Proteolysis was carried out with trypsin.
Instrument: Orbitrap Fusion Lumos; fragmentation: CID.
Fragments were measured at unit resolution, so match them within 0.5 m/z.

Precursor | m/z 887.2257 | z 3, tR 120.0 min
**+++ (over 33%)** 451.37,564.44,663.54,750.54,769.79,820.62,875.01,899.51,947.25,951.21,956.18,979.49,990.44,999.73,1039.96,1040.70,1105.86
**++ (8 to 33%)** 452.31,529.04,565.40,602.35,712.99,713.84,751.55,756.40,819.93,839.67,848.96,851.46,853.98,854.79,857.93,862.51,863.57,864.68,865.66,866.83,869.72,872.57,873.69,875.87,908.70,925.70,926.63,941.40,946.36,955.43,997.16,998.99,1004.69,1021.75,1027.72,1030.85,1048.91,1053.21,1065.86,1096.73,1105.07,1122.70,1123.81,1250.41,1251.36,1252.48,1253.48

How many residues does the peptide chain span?
Residues: 17.

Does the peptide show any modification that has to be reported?
Yes, it bears a TMTpro tag on the N-terminus, a TMTpro tag on K2 and a TMTpro tag on K17.

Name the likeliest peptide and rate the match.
{"(+304.21)-LK(+304.21)FPSGSVLTGTLSVLK(+304.21)": "secure"}

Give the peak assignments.
451.37,y1
452.31,y1 iso1
564.44,y2
565.40,y2 iso1
663.54,y3
712.99,b8²⁺
750.54,y4
769.79,b9²⁺
839.67,b11-H2O²⁺
863.57,y5
864.68,y5 iso1
899.51,b12²⁺
1004.69,y7-NH3
1021.75,y7
1048.91,b15²⁺
1122.70,y8

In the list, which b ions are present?
b8, b9, b12 and b15.